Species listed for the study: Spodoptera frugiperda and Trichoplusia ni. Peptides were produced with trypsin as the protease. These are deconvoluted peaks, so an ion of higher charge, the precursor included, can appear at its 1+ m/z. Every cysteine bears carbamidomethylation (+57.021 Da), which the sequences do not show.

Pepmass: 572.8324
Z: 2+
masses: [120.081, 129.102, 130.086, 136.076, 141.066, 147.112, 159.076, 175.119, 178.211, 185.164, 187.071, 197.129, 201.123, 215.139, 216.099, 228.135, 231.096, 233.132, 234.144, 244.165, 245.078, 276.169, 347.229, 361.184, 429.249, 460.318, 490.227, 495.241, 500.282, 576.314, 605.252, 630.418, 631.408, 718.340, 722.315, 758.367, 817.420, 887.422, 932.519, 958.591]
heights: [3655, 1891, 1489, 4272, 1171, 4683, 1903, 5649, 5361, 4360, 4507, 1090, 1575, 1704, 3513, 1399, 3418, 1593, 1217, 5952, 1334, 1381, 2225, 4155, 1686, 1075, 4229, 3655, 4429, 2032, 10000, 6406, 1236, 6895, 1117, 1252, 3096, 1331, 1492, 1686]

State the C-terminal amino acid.
Lysine, K.

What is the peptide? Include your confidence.
GETNLGLILSK (confidence 0.99)

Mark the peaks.
129.102 → y1-H2O
130.086 → y1-NH3
147.112 → y1
159.076 → a2
187.071 → b2
234.144 → y2
347.229 → y3
630.418 → y6
958.591 → y9

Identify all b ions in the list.
b2.

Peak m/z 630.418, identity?
That's y6 at m/z 630.418, in other words the last 6 residues (GLILSK), charge 1+.

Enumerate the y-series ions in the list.
y1, y2, y3, y6 and y9.

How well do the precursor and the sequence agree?
The error is +0.3 ppm, given a calculated m/z of 572.8322.